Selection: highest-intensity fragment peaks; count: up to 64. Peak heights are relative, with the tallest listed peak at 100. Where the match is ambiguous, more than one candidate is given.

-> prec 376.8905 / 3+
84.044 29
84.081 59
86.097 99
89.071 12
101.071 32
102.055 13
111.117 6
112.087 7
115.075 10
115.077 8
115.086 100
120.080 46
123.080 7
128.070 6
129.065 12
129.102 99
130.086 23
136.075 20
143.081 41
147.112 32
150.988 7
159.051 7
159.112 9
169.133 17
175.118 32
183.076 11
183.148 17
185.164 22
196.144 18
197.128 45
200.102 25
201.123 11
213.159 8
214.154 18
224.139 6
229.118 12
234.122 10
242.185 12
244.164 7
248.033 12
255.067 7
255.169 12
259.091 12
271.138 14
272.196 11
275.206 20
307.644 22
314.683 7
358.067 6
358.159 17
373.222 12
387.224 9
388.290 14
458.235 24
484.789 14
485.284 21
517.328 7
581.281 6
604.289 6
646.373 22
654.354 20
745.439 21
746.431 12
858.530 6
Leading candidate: AAQIVEELKK [0.99]
Mods: none
Chemical formula: C50H89N13O16
Calculated mass: 1127.6550 Da
Source protein: NADH-quinone oxidoreductase, subunit F (nuoF, A0A0K2GHL7)
Taxon: Nitrospira moscoviensis
Precursor neutral mass: 1127.650 Da
Explained peaks: 115.086 is a2, 129.102 is y1-18, 86.097 is immonium L/I, 84.081 is immonium K-17, 143.081 is b2, 101.071 is immonium Q, 147.112 is y1, 84.044 is immonium E-18, 130.086 is y1-17, 646.373 is y5, 485.284 is y8-17^2+, 745.439 is y6, 275.206 is y2, 358.159 is int. VEE, 388.290 is y3, 484.789 is y8-18^2+, 271.138 is b3, 102.055 is immonium E, 373.222 is y6^2+, 517.328 is y4, 314.683 is y5-18^2+, 858.530 is y7

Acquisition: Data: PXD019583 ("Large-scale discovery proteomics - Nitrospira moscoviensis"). Species: Nitrospira moscoviensis. Experimental condition: run type: fraction series; strain: M-1; genome: NZ_CP011801.1; material: cells; medium: NOB mineral salts medium with nitrite; setting: membrane bioreactor, steady state; extract: soluble protein fraction, high pH reversed-phase fractionated; fraction: high pH fraction 2. The peptides result from digestion with trypsin. Source instrument: Q Exactive.